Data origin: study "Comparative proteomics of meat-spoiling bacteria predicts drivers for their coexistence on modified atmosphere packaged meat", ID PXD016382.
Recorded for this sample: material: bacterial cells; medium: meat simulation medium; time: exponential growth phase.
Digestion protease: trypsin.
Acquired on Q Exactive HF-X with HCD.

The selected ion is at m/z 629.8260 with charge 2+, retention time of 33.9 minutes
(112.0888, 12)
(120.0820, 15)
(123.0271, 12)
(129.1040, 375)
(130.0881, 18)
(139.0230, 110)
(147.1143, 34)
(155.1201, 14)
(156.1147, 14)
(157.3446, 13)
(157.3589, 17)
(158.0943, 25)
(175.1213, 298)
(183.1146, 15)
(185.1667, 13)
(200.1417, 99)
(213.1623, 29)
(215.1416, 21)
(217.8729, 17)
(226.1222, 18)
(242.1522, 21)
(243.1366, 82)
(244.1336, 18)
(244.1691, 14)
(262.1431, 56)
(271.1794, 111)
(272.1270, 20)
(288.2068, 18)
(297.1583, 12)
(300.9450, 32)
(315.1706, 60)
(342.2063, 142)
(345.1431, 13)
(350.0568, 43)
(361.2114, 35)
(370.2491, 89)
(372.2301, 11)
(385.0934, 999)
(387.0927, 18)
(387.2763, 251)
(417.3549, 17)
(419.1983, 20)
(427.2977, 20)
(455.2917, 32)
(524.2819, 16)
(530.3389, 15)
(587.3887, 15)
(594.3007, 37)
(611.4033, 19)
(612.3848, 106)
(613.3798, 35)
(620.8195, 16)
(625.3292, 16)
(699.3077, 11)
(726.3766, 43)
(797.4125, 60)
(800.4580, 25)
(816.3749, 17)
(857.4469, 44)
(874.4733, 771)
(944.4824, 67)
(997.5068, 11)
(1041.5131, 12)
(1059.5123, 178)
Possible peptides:
* AKDFATTYVDK: 0.99
Mods: none
Monoisotopic mass: 1257.6241 Da
Error: +10.6 ppm
Share of listed intensity explained: 25%
Bonds covered: 10 of 10
Order not shown by the fragments: none
Assignments:
120.08	immonium F
129.10	y1-H2O
130.09	y1-NH3
147.11	y1
183.11	b2-NH3
200.14	b2
244.13	y2-H2O
262.14	y2
297.16	b3-H2O
315.17	b3
361.21	y3
524.28	y4
594.30	y10 2+
620.82	prec-H2O 2+
625.33	y5
726.38	y6
797.41	y7
944.48	y8
997.51	b9
1041.51	y9-H2O
1059.51	y9